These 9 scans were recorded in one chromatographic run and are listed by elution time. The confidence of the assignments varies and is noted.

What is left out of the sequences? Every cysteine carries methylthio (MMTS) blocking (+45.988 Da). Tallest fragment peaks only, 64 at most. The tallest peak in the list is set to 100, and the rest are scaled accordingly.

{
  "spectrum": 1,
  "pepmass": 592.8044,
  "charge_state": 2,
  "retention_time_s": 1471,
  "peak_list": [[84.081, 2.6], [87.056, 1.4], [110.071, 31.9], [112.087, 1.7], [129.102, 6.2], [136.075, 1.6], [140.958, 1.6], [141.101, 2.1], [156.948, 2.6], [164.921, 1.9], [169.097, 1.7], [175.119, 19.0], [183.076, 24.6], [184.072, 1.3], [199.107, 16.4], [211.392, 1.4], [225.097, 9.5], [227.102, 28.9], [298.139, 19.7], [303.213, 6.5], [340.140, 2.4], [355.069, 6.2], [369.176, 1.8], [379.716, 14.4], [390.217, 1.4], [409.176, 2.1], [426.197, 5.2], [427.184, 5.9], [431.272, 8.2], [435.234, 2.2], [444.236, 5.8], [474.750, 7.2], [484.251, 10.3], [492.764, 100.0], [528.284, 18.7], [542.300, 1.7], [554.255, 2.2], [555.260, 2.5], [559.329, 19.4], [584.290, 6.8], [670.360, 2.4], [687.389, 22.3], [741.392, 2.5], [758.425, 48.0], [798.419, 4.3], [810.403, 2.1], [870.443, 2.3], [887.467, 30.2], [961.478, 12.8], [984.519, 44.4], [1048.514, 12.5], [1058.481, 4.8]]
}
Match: (+42.01)-SAPEAQQQKR
P(correct): 99%
Other contenders: none found
Identified fragments:
- y1, 175.119
- y2, 303.213
- y3, 431.272
- y4, 559.329
- y5, 687.389
- y6, 758.425
- y6++, 379.716
- y7, 887.467
- y7++, 444.236
- y8, 984.519
- y8++, 492.764
- y9++, 528.284
- b3, 298.139
- b4, 427.184
- y4-NH3, 542.300
- y5-NH3, 670.360
- y6-NH3, 741.392
- y7-NH3, 870.443
- y7-H2O++, 435.234
- y8-NH3++, 484.251
- b2-H2O, 183.076
- b4-H2O, 409.176
- precursor-NH3++, 584.290
- internal AP-CO, 141.101
- internal AP, 169.097
- internal PE-CO, 199.107
- internal PE, 227.102
- internal APEA, 369.176
- internal PEAQ, 426.197
- internal PEAQQ, 554.255
- immonium K-NH3, 84.081
- immonium R-NH3, 112.087

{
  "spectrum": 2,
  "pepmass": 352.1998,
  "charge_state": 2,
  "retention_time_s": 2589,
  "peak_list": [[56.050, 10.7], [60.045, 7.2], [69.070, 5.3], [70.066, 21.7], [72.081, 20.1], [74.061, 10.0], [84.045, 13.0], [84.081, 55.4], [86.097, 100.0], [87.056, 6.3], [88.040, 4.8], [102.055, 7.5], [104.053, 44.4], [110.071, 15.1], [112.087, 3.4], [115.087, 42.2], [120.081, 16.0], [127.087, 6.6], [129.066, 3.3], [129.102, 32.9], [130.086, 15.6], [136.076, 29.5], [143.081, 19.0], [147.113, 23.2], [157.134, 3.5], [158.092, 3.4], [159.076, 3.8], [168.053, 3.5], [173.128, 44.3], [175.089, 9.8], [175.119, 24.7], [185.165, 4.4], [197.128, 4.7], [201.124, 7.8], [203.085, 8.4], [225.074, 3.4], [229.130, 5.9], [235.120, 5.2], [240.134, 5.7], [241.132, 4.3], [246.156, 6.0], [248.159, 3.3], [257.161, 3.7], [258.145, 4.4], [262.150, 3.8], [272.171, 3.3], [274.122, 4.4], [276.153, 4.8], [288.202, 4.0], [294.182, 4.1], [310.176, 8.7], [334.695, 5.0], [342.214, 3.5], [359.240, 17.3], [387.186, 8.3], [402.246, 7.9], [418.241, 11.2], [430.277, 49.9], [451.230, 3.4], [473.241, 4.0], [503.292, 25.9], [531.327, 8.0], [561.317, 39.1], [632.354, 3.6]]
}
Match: AAMALAR
P(correct): 99%
Other contenders: none found
Identified fragments:
- y1, 175.119
- y2, 246.156
- y3, 359.240
- y4, 430.277
- y5, 561.317
- y6, 632.354
- b2, 143.081
- b3, 274.122
- y1-NH3, 158.092
- y2-NH3, 229.130
- y3-NH3, 342.214
- a2, 115.087
- internal AM-CO, 175.089
- internal AM, 203.085
- immonium L/I, 86.097
- immonium M, 104.053
- immonium R-NH3, 112.087

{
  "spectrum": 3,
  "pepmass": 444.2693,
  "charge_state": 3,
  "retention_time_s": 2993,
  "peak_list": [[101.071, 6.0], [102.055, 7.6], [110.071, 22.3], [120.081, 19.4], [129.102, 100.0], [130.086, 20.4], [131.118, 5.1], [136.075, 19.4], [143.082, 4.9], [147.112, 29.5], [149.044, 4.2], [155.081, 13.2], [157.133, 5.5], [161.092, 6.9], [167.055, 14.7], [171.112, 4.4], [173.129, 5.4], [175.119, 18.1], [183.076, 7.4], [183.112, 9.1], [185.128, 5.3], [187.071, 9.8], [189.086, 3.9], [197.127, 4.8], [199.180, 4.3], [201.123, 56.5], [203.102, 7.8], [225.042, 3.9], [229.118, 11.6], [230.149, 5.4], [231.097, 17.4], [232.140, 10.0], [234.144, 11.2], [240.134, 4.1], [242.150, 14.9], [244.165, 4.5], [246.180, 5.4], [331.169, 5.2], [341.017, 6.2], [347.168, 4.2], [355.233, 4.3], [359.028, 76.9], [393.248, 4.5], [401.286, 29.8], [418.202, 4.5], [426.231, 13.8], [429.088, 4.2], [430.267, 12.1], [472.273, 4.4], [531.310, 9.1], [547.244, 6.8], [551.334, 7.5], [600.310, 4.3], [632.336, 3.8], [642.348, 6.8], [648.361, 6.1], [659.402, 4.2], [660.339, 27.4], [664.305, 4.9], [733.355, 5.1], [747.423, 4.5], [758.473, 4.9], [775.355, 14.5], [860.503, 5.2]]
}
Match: TKLQLVHINHK
P(correct): 90%
Other contenders: none found
Identified fragments:
- y1, 147.112
- y5, 648.361
- y6, 747.423
- y7, 860.503
- y9++, 551.334
- b2, 230.149
- y1-H2O, 129.102
- y1-NH3, 130.086
- immonium Q, 101.071
- immonium H, 110.071

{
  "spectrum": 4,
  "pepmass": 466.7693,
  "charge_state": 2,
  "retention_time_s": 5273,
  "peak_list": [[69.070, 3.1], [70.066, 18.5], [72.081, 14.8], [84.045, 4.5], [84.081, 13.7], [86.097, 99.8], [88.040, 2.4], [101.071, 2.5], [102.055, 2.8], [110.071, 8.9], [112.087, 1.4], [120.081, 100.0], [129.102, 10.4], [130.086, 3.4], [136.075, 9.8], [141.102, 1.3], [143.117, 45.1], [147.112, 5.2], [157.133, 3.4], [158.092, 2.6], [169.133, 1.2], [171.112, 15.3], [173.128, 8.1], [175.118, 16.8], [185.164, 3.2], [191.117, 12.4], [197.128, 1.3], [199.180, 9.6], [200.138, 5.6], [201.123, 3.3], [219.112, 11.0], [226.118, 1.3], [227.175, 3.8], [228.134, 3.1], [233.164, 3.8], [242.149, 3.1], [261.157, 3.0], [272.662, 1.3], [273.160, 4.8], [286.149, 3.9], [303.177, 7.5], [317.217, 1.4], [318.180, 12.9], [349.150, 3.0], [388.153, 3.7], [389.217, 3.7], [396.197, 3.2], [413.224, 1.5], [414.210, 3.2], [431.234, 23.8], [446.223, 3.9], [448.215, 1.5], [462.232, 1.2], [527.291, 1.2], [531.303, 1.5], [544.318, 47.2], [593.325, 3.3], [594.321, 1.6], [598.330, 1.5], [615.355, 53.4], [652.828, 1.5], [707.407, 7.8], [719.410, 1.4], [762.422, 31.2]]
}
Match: GLFAIQQR
P(correct): 99%
Other contenders: none found
Identified fragments:
- y1, 175.118
- y2, 303.177
- y3, 431.234
- y4, 544.318
- y4++, 272.662
- y5, 615.355
- y6, 762.422
- b2, 171.112
- b3, 318.180
- b4, 389.217
- y1-NH3, 158.092
- y2-NH3, 286.149
- y3-H2O, 413.224
- y3-NH3, 414.210
- y4-NH3, 527.291
- y5-NH3, 598.330
- a2, 143.117
- internal FA-CO, 191.117
- internal FA, 219.112
- internal LF-CO, 233.164
- internal IQ, 242.149
- internal LF, 261.157
- immonium Q-NH3, 84.045
- immonium L/I, 86.097
- immonium Q, 101.071
- immonium R-NH3, 112.087
- immonium F, 120.081

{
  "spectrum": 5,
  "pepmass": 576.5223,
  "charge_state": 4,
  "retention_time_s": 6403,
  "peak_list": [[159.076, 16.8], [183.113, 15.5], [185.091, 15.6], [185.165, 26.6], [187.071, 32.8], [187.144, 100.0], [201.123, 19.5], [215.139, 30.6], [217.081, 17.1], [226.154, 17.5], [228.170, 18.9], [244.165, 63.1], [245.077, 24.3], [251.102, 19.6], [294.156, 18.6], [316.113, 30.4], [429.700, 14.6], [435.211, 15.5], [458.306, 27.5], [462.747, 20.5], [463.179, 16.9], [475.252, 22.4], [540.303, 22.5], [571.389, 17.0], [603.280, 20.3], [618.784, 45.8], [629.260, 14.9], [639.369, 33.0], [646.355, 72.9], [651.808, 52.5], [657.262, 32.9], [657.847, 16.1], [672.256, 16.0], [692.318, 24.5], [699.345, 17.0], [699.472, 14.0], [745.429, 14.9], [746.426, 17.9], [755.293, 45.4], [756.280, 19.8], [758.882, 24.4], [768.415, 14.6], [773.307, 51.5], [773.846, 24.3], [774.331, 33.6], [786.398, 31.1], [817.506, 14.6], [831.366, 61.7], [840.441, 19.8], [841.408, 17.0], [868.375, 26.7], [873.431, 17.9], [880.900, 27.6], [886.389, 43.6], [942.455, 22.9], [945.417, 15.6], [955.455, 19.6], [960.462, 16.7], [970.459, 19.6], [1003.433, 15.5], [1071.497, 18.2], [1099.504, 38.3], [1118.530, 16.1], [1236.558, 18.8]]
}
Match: VKADEVDYFHEEDRFFEK
P(correct): 99%
Other contenders: none found
Identified fragments:
- y6, 841.408
- y7, 970.459
- y8, 1099.504
- y9, 1236.558
- y9++, 618.784
- y10++, 692.318
- y11++, 773.846
- y12++, 831.366
- y13++, 880.900
- y14++, 945.417
- b2, 228.170
Probably co-isolated: LCSHANTLLPSYDGHPASFPK, charge 4, m/z 576.03; its peaks: y2 244.165, y6 646.355, b6 672.256, b7 773.307, b8 886.389, y9 955.455, y10 1118.530

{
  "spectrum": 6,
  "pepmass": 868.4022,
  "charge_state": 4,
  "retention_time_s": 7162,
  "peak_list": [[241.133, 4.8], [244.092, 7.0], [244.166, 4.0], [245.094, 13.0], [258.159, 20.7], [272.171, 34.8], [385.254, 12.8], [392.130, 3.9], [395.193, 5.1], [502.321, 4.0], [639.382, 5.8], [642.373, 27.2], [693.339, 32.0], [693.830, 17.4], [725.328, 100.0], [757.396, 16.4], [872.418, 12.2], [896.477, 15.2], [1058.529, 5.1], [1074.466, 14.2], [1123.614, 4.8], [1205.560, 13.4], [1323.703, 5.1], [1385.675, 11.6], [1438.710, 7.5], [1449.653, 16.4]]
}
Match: QDTLSSDATRNENEDENLDAENIEQHLLEK
P(correct): 60%
Other contenders: none found
Identified fragments:
- y4, 502.321
- y5, 639.382
- y7, 896.477
- y9, 1123.614
- y11, 1323.703
- y12, 1438.710
- b2, 244.092
- b19++, 1074.466

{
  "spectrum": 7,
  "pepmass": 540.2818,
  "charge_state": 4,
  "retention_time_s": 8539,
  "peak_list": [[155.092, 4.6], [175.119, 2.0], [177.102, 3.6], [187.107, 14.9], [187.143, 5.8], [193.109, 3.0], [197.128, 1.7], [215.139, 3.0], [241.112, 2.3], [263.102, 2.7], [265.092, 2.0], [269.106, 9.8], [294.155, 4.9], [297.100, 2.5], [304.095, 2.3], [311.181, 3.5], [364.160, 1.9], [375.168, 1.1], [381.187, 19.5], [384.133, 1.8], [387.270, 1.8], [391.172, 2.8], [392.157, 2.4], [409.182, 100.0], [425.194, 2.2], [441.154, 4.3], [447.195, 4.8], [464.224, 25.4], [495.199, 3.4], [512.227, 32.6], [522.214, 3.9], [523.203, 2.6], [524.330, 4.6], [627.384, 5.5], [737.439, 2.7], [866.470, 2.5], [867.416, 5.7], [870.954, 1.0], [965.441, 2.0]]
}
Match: DVGFLDNRDFIENVHLVR
P(correct): 90%
Other contenders: none found
Identified fragments:
- y1, 175.119
- y3, 387.270
- y4, 524.330
- y6, 737.439
- a2, 187.107

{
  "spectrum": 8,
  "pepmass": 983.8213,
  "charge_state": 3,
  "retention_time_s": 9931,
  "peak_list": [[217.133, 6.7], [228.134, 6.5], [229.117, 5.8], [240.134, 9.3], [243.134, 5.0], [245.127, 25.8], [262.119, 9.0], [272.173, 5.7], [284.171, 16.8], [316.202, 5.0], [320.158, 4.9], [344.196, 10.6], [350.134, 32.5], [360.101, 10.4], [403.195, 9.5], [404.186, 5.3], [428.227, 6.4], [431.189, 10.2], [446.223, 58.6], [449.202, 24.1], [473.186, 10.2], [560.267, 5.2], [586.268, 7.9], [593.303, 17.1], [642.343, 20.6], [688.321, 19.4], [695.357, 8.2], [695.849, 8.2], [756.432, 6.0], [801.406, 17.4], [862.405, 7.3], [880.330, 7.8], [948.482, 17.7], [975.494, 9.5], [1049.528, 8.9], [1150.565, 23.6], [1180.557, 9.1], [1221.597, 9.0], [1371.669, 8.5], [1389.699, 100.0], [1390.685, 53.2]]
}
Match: EGYVVQWLIDDELPAATTFISTTDHK
P(correct): 90%
Other contenders: none found
Identified fragments:
- y2, 284.171
- y6, 688.321
- y7, 801.406
- y8, 948.482
- y9, 1049.528
- y10, 1150.565
- y11, 1221.597
- y13, 1389.699
- y13++, 695.357
- b3, 350.134
- b4, 449.202
- b7, 862.405
- b8, 975.494
- y13-H2O, 1371.669
- b4-H2O, 431.189
- internal VQ, 228.134
- internal ID, 229.117
- internal PAA, 240.134
- internal EL, 243.134
- internal GYV, 320.158
- internal DDE, 360.101
- internal QWL, 428.227
- internal IDDE, 473.186

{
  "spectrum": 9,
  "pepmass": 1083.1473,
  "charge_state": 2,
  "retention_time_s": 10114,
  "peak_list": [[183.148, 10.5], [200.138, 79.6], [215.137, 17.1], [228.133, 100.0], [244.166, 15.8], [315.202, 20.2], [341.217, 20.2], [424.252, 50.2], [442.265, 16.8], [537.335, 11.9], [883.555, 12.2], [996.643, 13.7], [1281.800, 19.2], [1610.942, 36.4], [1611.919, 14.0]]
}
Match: NIITINNTATLLITQIIAPK
P(correct): 90%
Other contenders: none found
Identified fragments:
- y2, 244.166
- y3, 315.202
- y8, 883.555
- y9, 996.643
- y12, 1281.800
- y15, 1610.942
- b2, 228.133
- b3, 341.217
- b4, 442.265
- b4-H2O, 424.252
- b5-H2O, 537.335
- a2, 200.138
- internal IT, 215.137

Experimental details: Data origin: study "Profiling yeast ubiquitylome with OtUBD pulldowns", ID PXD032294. The sample comes from Saccharomyces cerevisiae. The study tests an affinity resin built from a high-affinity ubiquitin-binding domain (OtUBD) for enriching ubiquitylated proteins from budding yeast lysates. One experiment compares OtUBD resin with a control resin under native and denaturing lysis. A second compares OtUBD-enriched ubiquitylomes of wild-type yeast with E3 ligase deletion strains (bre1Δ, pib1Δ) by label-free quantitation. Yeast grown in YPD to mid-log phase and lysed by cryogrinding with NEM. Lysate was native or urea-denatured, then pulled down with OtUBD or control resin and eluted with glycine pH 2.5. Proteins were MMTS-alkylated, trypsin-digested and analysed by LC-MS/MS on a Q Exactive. Experimental condition: material: whole cell lysate, affinity pulldown eluate; medium: YPD; time: mid-exponential phase. The sample was digested using trypsin. Acquired on Q Exactive.